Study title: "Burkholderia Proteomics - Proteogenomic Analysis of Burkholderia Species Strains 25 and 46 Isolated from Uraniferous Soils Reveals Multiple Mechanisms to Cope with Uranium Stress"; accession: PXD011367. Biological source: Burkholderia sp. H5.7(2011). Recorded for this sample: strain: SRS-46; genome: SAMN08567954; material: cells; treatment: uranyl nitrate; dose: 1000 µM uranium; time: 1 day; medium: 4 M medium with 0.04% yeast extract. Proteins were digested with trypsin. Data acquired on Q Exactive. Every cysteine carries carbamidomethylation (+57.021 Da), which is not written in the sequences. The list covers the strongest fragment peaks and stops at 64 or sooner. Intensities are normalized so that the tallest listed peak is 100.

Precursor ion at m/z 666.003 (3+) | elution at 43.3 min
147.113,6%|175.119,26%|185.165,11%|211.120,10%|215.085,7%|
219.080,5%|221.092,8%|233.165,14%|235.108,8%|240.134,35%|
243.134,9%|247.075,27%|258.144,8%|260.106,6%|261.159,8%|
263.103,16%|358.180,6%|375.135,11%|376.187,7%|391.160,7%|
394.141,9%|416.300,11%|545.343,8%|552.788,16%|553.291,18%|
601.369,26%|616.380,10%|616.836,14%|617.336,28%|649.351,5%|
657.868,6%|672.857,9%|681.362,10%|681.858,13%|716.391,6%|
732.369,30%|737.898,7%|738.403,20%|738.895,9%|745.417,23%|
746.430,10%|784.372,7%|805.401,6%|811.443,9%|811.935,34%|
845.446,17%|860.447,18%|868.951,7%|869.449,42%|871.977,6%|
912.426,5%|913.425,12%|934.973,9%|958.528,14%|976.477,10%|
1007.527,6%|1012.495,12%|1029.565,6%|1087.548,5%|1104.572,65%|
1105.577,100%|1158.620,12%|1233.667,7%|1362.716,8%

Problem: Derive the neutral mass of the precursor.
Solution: 1994.987 Da, found by subtracting 1.00728 from the m/z and multiplying the difference by 3.

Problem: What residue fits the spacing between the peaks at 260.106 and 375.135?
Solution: The gap amounts to 115.029; the matching residue is aspartate (D) at residue mass 115.027.

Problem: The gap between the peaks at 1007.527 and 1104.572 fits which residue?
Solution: The match is proline (P): gap 97.045, residue mass 97.053.

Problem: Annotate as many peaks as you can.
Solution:
1104.572	y9
745.417	y6
553.291	y9++ M+1
860.447	y7
552.788	y9++
616.836	y10++
681.858	y11++ M+1
416.300	y3
375.135	b4
616.380	y5
681.362	y11++
811.443	y13++
545.343	y4
737.898	y12++
868.951	y14++
376.187	int. DFI
1007.527	y8
260.106	b3
147.113	y1
1087.548	y9-NH3

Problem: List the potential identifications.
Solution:
1) GAMDFIEKPFDEAELRK (99%)

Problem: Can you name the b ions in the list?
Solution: b3 and b4.

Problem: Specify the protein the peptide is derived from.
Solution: Response regulator (styR, A0A095FFG9, Burkholderia cepacia), residues 107 to 123.